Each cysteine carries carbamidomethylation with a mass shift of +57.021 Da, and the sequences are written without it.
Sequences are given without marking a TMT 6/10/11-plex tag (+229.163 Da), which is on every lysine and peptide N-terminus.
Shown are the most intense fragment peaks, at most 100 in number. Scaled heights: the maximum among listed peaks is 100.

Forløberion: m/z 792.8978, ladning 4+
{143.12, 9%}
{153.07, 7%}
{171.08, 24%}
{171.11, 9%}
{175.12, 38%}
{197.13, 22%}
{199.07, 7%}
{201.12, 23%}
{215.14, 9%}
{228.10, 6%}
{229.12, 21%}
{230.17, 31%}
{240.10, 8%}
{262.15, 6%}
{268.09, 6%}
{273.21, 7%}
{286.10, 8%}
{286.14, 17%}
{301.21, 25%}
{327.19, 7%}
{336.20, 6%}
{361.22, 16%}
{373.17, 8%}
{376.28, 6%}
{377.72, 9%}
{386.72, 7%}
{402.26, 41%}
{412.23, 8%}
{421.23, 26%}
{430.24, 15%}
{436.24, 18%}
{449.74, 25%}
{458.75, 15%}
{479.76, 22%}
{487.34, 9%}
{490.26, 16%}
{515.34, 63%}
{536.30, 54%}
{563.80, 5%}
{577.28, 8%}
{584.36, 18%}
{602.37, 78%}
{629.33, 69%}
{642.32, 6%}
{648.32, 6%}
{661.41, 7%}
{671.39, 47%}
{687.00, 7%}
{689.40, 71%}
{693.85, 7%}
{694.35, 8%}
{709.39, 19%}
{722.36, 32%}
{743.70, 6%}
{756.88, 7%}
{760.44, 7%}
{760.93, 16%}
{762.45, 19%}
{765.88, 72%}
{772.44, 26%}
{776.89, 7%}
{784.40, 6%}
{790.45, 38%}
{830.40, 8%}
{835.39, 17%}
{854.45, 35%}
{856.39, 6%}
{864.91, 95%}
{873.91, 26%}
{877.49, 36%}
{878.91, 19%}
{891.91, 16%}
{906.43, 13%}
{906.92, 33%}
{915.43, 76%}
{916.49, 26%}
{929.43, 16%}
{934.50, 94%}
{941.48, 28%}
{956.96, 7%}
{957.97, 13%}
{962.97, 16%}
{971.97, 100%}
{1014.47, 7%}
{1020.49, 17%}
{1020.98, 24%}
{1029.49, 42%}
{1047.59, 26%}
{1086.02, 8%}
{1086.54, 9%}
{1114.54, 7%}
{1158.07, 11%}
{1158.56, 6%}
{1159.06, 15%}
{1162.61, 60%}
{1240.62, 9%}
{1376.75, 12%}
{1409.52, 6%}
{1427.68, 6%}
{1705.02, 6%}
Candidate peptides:
1. ATLSSTSGLDLM[+15.9949]SESGEGEISPQREVSR (good, 90%)
Modifications: oxidation on M12; Precursor error: +5.2 ppm; Intensity explained: 64%; Cleavages seen: 23 of 27; Order not shown by the fragments: L11-M12, G18-E19, P22-R24
Labelled peaks:
| m/z | ion |
|---|---|
| 175.12 | y1 |
| 262.15 | y2 |
| 361.22 | y3 |
| 490.26 | y4 |
| 436.24 | y7++ |
| 479.76 | y8++ |
| 536.30 | y9++ |
| 629.33 | y11++ |
| 693.85 | y12++ |
| 722.36 | y13++ |
| 765.88 | y14++ |
| 830.40 | y15++ |
| 873.91 | y16++ |
| 301.21 | b1 |
| 402.26 | b2 |
| 515.34 | b3 |
| 602.37 | b4 |
| 689.40 | b5 |
| 790.45 | b6 |
| 877.49 | b7 |
| 934.50 | b8 |
| 1047.59 | b9 |
| 1162.61 | b10 |
| 854.45 | y7-NH3 |
| 941.48 | y8-NH3 |
| 1240.62 | y11-NH3 |
| 756.88 | y14-H2O++ |
| 864.91 | y16-H2O++ |
| 584.36 | b4-H2O |
| 671.39 | b5-H2O |
| 772.44 | b6-H2O |
| 916.49 | b8-H2O |
| 273.21 | a1 |
| 487.34 | a3 |
| 661.41 | a5 |
| 762.45 | a6 |
| 776.89 | prec-CH4SO++++ |
| 143.12 | int(GL-CO) |
| 171.11 | int(GL) |
| 197.13 | int(TL-H2O) |
| 201.12 | int(LS) |
| 215.14 | int(TL) |
| 229.12 | int(LD) |
| 286.14 | int(GLD) |
| 373.17 | int(SGLD) |
| 230.17 | whole tag |
| 694.35 | y12++ iso1 |

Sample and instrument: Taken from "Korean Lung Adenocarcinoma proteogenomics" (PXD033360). The sample under study is from Homo sapiens. The sample: material: lung tissue; clinical group: never-smoker lung adenocarcinoma without EGFR or ALK alteration; extract: tryptic peptides, high-pH reversed-phase fraction, global proteome; fraction: 4. enzyme=trypsin. Instrument: Q Exactive (fragmentation by HCD).